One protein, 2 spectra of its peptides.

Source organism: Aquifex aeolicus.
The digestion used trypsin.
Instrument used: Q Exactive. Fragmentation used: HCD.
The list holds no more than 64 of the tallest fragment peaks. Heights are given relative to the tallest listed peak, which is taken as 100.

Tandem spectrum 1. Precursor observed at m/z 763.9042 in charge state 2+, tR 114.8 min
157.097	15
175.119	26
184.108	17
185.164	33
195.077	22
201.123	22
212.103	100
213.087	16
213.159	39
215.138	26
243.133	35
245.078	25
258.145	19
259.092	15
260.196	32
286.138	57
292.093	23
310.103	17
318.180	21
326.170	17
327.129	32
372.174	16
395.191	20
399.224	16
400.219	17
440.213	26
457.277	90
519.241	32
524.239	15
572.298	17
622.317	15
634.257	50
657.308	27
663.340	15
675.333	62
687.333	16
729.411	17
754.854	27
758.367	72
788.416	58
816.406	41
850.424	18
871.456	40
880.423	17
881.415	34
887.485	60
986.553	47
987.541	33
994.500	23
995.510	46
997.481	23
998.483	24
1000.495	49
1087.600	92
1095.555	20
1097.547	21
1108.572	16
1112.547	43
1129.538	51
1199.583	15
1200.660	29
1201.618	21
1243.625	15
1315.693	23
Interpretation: NPDITVVLGVNEEK
Confidence in the match: 0.99
Peak identities: 519.241 is y4, 675.333 is y6, 788.416 is y7, 887.485 is y8, 986.553 is y9, 1087.600 is y10, 212.103 is b2, 327.129 is b3, 440.213 is b4, 258.145 is y2-H2O, 195.077 is b2-NH3, 310.103 is b3-NH3, 524.239 is b5-NH3, 622.317 is b6-H2O, 184.108 is a2, 326.170 is internal-PDI

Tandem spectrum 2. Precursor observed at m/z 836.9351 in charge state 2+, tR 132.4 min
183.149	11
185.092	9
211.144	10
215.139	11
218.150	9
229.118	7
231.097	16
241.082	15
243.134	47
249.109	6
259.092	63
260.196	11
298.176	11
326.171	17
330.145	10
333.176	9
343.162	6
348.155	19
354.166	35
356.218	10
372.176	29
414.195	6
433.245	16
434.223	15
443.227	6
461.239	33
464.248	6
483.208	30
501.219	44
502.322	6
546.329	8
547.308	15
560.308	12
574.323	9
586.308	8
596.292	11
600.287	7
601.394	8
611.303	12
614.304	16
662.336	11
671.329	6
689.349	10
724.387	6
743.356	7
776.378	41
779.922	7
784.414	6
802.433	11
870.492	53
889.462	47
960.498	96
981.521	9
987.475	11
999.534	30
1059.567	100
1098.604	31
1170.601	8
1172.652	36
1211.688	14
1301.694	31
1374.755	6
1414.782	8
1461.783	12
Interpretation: EEIEIVAINDLTDAK
Confidence in the match: 0.99
Peak identities: 218.150 is y2, 333.176 is y3, 434.223 is y4, 547.308 is y5, 662.336 is y6, 776.378 is y7, 889.462 is y8, 960.498 is y9, 1059.567 is y10, 1172.652 is y11, 1301.694 is y12, 1414.782 is y13, 259.092 is b2, 372.176 is b3, 501.219 is b4, 614.304 is b5, 784.414 is b7, 241.082 is b2-H2O, 354.166 is b3-H2O, 483.208 is b4-H2O, 596.292 is b5-H2O, 231.097 is a2, 586.308 is a5, 215.139 is internal-LT, 229.118 is internal-DL, 243.134 is internal-EI, 343.162 is internal-IND, 356.218 is internal-IEI, 414.195 is internal-AIND

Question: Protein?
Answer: Glyceraldehyde-3-phosphate dehydrogenase (gap, O67161).

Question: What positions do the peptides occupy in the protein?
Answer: EEIEIVAINDLTDAK (25-39), NPDITVVLGVNEEK (125-138).

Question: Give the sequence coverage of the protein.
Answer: 29 of 342 residues (8%).